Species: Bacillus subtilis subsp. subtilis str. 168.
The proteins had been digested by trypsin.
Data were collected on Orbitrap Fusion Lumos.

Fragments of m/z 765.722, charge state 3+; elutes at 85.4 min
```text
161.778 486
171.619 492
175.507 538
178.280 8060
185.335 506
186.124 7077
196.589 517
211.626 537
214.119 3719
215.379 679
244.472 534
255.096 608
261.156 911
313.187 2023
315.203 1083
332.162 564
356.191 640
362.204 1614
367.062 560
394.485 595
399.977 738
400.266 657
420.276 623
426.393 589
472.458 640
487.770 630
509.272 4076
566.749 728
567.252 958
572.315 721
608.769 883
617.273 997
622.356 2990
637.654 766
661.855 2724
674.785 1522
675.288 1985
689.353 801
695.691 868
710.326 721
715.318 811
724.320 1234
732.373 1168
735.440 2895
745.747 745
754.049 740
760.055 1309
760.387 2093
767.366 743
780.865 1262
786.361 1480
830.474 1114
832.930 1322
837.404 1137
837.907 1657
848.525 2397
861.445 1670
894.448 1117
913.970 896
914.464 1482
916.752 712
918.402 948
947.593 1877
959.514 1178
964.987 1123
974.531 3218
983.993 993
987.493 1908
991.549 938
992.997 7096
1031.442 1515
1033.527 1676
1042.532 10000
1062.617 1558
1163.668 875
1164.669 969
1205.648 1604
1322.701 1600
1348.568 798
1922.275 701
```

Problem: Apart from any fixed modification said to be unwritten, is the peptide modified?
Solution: No modifications to list.

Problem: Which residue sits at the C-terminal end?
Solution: Lysine, written K.

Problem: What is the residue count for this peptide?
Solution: Number of residues: 19.

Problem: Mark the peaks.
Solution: y4 509.272, y5 622.356, y6 735.440, y7 848.525, b11++ isotope 675.288, y8 947.593, b14++ isotope 837.907, y3 362.204, y9 1062.617, b11++ 674.785, b8 1031.442, b6 786.361, b13++ 780.865, b12++ 724.320, b14++ 837.404, b10++ 617.273, y10 isotope 1164.669, b9++ isotope 567.252, y2 261.156, y10 1163.668, b12-H2O++ 715.318, b11 1348.568, b9++ 566.749

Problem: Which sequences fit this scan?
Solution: MLHQFEMNTTDVLLLFTNK 0.99